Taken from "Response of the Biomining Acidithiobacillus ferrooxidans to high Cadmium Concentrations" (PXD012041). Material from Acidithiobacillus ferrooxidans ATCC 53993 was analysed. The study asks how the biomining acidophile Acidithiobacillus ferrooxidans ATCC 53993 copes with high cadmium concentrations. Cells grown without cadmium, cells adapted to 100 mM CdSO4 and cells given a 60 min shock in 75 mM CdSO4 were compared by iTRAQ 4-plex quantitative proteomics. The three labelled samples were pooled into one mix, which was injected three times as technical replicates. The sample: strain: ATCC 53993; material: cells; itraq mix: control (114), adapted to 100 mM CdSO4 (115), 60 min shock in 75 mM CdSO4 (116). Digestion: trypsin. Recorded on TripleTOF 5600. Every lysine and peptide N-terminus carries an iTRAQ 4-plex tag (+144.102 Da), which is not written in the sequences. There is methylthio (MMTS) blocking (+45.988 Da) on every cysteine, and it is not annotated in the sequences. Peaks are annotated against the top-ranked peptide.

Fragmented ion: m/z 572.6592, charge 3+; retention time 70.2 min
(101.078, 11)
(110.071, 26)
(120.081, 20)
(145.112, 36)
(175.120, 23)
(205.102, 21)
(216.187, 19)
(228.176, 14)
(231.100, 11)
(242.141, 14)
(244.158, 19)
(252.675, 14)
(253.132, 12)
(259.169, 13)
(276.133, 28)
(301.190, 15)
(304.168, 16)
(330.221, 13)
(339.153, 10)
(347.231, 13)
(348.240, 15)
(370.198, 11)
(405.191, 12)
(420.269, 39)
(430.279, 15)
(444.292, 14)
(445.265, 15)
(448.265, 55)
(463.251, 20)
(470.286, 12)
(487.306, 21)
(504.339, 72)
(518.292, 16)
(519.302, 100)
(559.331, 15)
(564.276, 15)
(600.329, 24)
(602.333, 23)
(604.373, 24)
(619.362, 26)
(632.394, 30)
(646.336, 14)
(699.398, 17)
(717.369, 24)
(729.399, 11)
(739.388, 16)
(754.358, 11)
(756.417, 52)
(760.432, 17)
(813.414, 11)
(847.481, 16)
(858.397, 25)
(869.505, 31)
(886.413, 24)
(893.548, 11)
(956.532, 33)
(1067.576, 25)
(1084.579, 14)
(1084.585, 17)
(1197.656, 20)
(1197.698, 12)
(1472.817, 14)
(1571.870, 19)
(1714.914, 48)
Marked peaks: 110.071 imm. H, 120.081 imm. F, 175.120 y1, 216.187 a1, 244.158 y3-NH3^2+, 252.675 y3^2+, 276.133 internal-GFA, 370.198 y5-NH3^2+, 420.269 a3, 448.265 b3, 487.306 y3-NH3, 504.339 y3, 519.302 b4, 602.333 y4-NH3, 619.362 y4, 632.394 b5, 699.398 y11-H2O^2+, 739.388 y5-NH3, 756.417 y5, 847.481 b7, 869.505 y6, 956.532 y7, 1067.576 y8-NH3, 1084.585 y8, 1197.698 y9, 1472.817 y12
Shortlist:
1. VGFALQSLHDGKR	very high, 99%
PTMs: only the fixed ones
Theoretical neutral mass: 1714.9722 Da
Protein: Probable inorganic carbon transporter subunit DabA (dabA, B5ERS0)
Residues: 751-763
Observed mass: 1714.956 Da